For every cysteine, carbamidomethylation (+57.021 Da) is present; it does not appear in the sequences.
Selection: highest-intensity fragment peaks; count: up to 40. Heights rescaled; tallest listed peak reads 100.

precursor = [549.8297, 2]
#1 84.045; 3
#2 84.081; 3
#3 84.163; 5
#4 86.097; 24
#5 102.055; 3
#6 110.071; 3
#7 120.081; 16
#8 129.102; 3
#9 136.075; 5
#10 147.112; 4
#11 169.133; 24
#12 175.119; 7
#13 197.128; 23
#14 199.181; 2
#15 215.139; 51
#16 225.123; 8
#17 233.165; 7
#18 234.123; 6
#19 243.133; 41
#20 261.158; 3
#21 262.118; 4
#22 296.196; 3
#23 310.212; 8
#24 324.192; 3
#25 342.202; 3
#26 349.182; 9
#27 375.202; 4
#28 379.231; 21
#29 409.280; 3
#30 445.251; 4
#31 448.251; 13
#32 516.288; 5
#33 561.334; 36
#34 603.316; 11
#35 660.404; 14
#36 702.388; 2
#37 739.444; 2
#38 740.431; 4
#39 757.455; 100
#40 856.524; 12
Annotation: 84.045 -> imm(E-18), 86.097 -> imm(L/I), 102.055 -> a(1), 169.133 -> VP-28 internal, 175.119 -> y(1), 197.128 -> VP internal, 215.139 -> a(2), 225.123 -> b(2)-18, 243.133 -> b(2), 296.196 -> VPV internal, 310.212 -> IVP internal, 324.192 -> b(3)-18, 342.202 -> b(3), 349.182 -> y(3), 379.231 -> y(7)^2, 409.280 -> IVPV internal, 448.251 -> y(4), 561.334 -> y(5), 660.404 -> y(6), 739.444 -> y(7)-18, 740.431 -> y(7)-17, 757.455 -> y(7), 856.524 -> y(8)
Proposed peptides:
1. EIVPVLVSSR (99%)
Mods: none
Formula: C49H87N13O15
Explained intensity: 82%
Bonds covered: 7 of 9
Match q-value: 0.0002
Observed mass: 1097.645 Da
Stretches of unproven order: E1-I2
Apparently also in the isolation window: NFILDQTNVSAAAQR (3+), giving 262.118 -> b(2), 375.202 -> b(3), 445.251 -> y(4), 516.288 -> y(5), 603.316 -> b(5), 702.388 -> y(7)

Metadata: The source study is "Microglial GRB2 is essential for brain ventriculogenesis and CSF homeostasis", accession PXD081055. The sample originates from Mus musculus. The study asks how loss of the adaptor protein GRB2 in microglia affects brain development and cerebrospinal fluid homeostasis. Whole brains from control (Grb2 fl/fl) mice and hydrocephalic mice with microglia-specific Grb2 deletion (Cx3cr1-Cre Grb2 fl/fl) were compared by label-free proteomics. The peptides result from digestion with trypsin. Mass spectrometer Q Exactive Plus, fragmentation HCD.